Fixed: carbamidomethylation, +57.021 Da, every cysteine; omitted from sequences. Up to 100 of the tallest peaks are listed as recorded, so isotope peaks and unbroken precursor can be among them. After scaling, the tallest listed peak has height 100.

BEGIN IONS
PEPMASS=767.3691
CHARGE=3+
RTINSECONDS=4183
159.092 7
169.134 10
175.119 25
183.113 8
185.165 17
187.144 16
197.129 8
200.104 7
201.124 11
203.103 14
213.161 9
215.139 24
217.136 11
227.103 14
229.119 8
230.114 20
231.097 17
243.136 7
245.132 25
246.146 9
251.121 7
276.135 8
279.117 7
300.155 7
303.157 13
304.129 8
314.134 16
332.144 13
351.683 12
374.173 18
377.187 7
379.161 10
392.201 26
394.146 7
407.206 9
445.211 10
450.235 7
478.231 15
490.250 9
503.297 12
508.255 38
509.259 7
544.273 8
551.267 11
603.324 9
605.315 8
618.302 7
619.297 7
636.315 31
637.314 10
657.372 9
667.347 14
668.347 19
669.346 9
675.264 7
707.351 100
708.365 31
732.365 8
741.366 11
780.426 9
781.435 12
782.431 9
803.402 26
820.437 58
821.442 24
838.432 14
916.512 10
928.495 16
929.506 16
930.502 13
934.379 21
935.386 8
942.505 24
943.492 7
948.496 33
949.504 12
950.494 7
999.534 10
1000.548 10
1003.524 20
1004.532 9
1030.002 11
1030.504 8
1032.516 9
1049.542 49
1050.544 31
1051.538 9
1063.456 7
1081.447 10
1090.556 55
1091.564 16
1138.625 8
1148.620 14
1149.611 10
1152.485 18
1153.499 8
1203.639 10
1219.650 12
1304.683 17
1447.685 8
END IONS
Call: ASYGVDDPEFAVTQLAQTTMR
Posterior probability: 99%
PTMs: none
Molecular formula: C99H154N26O35S
Mass error: +2.8 ppm
Bond coverage: 13 of 20
Precursor neutral mass: 2299.085 Da
Fragment annotation:
y1: 175.119
b3-H2O: 304.129
int. PEF: 374.173
b4: 379.161
y3: 407.206
int. PEFA: 445.211
a5: 450.235
b5: 478.231
y4-H2O: 490.250
y4: 508.255
y4 isotope: 509.259
y5-H2O: 618.302
y5: 636.315
y5 isotope: 637.314
y6: 707.351
y7-NH3: 803.402
y7: 820.437
y7 isotope: 821.442
b9: 934.379
b9 isotope: 935.386
y8: 948.496
y8 isotope: 949.504
y9-NH3: 1032.516
y9: 1049.542
y9 isotope: 1050.544
y9 2nd isotope: 1051.538
b10: 1081.447
y10: 1148.620
b11: 1152.485
b11 isotope: 1153.499
y11: 1219.650

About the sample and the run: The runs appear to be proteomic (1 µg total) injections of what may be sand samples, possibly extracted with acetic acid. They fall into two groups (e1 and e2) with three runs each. The enzyme used for digestion was trypsin. The technique used to fragment the peptides was HCD.